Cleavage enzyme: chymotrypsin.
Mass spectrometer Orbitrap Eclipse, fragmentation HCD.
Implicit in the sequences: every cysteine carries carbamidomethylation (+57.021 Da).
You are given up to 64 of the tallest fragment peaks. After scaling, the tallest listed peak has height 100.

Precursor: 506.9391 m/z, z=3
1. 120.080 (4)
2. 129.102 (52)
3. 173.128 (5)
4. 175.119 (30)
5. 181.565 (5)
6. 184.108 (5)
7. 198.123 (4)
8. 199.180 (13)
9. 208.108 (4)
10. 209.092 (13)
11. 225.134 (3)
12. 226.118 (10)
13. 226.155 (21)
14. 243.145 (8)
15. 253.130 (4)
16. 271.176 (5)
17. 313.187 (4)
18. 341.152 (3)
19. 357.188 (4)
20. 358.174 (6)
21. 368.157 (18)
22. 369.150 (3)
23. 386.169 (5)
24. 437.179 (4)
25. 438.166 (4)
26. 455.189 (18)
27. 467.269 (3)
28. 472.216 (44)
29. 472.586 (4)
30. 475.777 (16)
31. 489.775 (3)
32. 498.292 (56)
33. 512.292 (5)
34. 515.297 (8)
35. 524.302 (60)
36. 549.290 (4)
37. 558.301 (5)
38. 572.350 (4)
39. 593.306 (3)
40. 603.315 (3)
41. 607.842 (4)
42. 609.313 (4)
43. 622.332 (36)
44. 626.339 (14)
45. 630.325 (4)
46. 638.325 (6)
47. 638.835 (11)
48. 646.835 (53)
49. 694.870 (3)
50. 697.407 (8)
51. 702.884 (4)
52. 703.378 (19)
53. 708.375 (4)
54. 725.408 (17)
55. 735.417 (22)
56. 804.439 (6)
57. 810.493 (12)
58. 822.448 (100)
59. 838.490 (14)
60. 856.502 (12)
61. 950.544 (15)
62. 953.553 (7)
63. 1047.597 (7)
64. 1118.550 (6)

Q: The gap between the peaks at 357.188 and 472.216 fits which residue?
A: Gap: 115.028 | Match: aspartate (D) | Residue mass: 115.027

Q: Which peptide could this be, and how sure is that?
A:
- NKNDPKSINSRVF, near certain, 99%

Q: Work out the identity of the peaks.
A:
- y5, 622.332
- y6, 735.417
- y7, 822.448
- y8, 950.544
- y8^2+, 475.777
- y9, 1047.597
- y9^2+, 524.302
- y11^2+, 638.835
- y12^2+, 702.884
- b2, 243.145
- b3, 357.188
- b4, 472.216
- y7-18, 804.439
- y9-18^2+, 515.297
- y11-17^2+, 630.325
- b2-18, 225.134
- b2-17, 226.118
- b4-17, 455.189
- int. PK, 226.155
- int. PKS, 313.187
- int. KND, 358.174
- imm F, 120.080